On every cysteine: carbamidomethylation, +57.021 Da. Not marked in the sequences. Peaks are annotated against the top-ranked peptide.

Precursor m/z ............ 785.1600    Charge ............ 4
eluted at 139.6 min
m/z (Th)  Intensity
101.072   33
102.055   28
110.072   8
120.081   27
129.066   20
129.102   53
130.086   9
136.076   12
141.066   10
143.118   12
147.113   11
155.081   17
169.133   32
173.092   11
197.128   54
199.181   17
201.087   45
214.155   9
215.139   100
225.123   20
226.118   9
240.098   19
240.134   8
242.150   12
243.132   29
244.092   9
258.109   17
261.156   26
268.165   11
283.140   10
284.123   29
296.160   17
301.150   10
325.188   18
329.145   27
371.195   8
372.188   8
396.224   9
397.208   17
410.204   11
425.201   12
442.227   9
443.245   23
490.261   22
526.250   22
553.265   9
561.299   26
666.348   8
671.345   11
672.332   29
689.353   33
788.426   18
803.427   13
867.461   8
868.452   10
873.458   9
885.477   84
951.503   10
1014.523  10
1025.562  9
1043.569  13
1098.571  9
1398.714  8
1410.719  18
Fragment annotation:
  215.139 a2
  885.477 y8
  197.128 internal PV
  129.102 y1-H2O
  201.087 internal AE
  689.353 y6
  101.072 immonium Q
  169.133 internal PV-CO
  284.123 internal PGE
  672.332 y6-NH3
  243.132 b2
  102.055 a1
  329.145 internal AEQ
  261.156 y2
  561.299 y5
  443.245 y8(2+)
  490.261 y4
  526.250 internal PGELE
  225.123 b2-H2O
  240.098 internal EQ-H2O
  1410.719 y13
  325.188 internal PVQ
  788.426 y7
  155.081 internal PG
  397.208 internal LPGE
  296.160 b3-H2O
  258.109 internal EQ
  425.201 b4-H2O
  242.150 internal QL
  173.092 internal AT
  671.345 y6-H2O
  147.113 y1
  268.165 internal LPG
  868.452 y8-NH3
  1014.523 y9
  283.140 internal QAT-H2O
  301.150 internal QAT
  1098.571 y20(2+)
  130.086 y1-NH3
  442.227 internal LAEQ
  396.224 internal PVQA
  553.265 b5-H2O
  214.155 internal QL-CO
  372.188 y3-NH3
  666.348 b6-H2O
  867.461 y8-H2O
Peptide call: ELAEQLGLSTGEKEKLPGELEPVQATQNK as its M+1 isotope 0.85; else anything else 0.15
Formula: C135H226N36O49 | Order taken from the database: E1-L2, A3-S9, T10-L16, P17-L20, T26-Q27

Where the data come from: The sample is from Homo sapiens. Conditions of this sample: material: peripheral blood mononuclear cells; treatment: untreated control; extract: cytoplasmic proteins; method: LC-MS/MS, Q Exactive. Protein cleavage by trypsin. MS2 fragmentation method: HCD.